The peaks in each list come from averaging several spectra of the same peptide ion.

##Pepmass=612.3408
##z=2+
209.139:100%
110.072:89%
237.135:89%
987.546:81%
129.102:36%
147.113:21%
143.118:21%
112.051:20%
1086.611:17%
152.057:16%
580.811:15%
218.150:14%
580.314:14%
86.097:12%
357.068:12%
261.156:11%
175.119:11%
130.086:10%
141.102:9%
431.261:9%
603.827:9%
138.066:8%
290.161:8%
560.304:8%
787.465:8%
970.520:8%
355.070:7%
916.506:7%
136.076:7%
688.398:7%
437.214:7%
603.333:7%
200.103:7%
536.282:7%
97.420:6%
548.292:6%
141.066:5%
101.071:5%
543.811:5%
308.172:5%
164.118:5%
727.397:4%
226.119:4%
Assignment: HVAEVKEGLNK
Confidence: firm
Modified residues: none
Elemental formula: C53H90N16O17
Calculated mass: 1222.6670 Da
Explained intensity: 74%
Cleavages seen: 9 of 10
Organism: Escherichia coli
Stretches of unproven order: G8-L9
Assigned peaks: 147.113 = y1; 261.156 = y2; 431.261 = y4; 560.304 = y5; 688.398 = y6; 787.465 = y7; 916.506 = y8; 987.546 = y9; 1086.611 = y10; 543.811 = y10^2; 237.135 = b2; 308.172 = b3; 437.214 = b4; 536.282 = b5; 129.102 = y1-H2O; 130.086 = y1-NH3; 970.520 = y9-NH3; 290.161 = b3-H2O; 209.139 = a2; 603.333 = precursor-H2O^2; 603.827 = precursor-NH3^2; 86.097 = immonium L/I; 110.072 = immonium H

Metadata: Organism: Escherichia coli. Fragmentation was done with HCD.